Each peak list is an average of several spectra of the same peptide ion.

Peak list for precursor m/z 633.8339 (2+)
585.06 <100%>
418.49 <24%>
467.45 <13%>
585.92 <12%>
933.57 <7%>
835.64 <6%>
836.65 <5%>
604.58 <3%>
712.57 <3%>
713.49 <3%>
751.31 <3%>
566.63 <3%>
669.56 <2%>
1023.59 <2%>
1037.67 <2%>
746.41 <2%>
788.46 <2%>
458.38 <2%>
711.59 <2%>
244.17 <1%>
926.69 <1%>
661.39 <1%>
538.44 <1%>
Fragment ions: 585.06 (precursor-H3PO4^2) | 418.49 (y8-H3PO4^2) | 467.45 (y8^2) | 933.57 (y8) | 835.64 (y8-H3PO4) | 712.57 (b7-H3PO4) | 669.56 (y6) | 1023.59 (b9) | 244.17 (y2)
Possible peptides:
1) SVFPS[Phospho]IVGRPK 0.99
Modified residues: phosphorylation on S5; Theoretical neutral mass: 1265.6533 Da; Explained intensity: 80%; Protein match: Actin-1 (ACT1, Q8I4X0); Position in protein: 30-40; Taxon: Plasmodium falciparum; Order taken from the database: S1-F3, P4-S5, I6-R9, P10-K11

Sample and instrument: In terms of species, the sample is from Plasmodium falciparum. MS/MS fragmentation: CID. The fragment scans are low resolution (about ±0.5 m/z).